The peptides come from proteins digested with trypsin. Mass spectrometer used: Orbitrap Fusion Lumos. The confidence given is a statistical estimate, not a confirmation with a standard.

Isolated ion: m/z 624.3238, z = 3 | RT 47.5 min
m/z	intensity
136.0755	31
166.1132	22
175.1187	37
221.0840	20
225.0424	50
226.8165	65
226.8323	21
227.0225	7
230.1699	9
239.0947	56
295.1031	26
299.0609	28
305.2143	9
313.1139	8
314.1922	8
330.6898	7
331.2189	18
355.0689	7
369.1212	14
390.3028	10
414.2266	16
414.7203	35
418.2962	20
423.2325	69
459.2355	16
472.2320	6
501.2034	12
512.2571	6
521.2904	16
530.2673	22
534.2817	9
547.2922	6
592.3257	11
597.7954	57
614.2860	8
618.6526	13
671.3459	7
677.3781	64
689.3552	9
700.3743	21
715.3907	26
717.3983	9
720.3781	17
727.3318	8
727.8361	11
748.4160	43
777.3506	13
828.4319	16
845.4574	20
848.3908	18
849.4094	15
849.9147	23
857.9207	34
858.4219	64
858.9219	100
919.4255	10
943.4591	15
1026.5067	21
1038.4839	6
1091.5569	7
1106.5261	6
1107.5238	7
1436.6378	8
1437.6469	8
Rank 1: [TMTpro]-IGSDAYN[Deamidated]QGLSERR 0.99
Modifications: a TMTpro tag on the N-terminus and deamidation on N7
Calculated monoisotopic mass: 1869.9505 Da
Precursor mass error: -0.5 ppm
Share of listed intensity explained: 46%
Order not fixed by the main ion series: G2-D4, Y6-N7, S11-E12
Annotated peaks: y1 +R 175.12, y2 +R 331.22, y2++ 166.11, y4 +SE 547.29, y5++ +L 330.69, y6 +G 717.40, y7 +Q 845.46, y7++ 423.23, y10++ +AYN[Deamidated] 597.80, y13++ +GSD 727.33, b1 +[TMTpro]-I 418.30, b4 +GSD 677.38, b5 +A 748.42, b7 +YN[Deamidated] 1026.51, y2-NH3 314.19, y4-NH3 530.27, y6-NH3 700.37, y7-NH3 828.43, y7-H2O++ 414.23, y7-NH3++ 414.72, y8-NH3 943.46, y8-NH3++ 472.23, y9-NH3 1106.53, y13-NH3 1436.64, a1 390.30, prec-NH3+++ 618.65, imm Y 136.08, cleaved tag 305.21, y13++ M+1 727.84, y9-NH3 M+1 1107.52, y13-NH3 M+1 1437.65